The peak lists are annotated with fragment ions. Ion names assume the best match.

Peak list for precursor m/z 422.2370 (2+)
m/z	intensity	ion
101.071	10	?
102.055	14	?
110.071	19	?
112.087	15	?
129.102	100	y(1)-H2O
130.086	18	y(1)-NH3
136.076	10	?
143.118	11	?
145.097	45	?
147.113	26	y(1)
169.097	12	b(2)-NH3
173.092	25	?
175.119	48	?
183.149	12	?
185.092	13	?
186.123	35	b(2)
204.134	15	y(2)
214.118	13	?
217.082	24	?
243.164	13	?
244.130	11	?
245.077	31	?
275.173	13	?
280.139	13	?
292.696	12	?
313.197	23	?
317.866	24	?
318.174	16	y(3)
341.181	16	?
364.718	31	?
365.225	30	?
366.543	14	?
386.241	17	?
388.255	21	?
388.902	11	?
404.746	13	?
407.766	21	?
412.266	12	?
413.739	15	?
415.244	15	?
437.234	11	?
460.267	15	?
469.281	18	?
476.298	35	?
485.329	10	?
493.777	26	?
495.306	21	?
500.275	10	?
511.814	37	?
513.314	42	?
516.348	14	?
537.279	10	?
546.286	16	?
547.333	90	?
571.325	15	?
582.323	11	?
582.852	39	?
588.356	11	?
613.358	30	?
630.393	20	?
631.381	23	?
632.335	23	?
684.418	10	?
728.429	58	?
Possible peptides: {"KGDKPNGK": "90%"}
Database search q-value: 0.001 | Protein: PA14 domain-containing protein (AMLFYP55_01388, A0A6N2VAT8) | Residues: 86-93 | Organism: Akkermansia muciniphila | Precursor neutral mass: 842.459 Da | Residues whose order the peaks leave open: K1-G2, D3-P5
Probable second peptide in the scan: GVRVTVDETPDKIGAK (4+), giving y(3) 275.17, b(3) 313.20, y(4) 388.26, b(4) 412.27, b(5) 513.31, y(5) 516.35, y(6) 631.38, y(7) 728.43

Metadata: The sample was prepared from Akkermansia muciniphila ATCC BAA-835. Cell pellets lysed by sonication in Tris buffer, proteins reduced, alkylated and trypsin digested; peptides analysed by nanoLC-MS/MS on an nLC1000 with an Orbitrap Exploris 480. Sample details: strain: MucT (ATCC BAA-835); material: cells; medium: basal medium; treatment: vehicle control; time: 21 h. Digestion was done with trypsin. The spectra come from Orbitrap Exploris 480, and fragmentation was by HCD.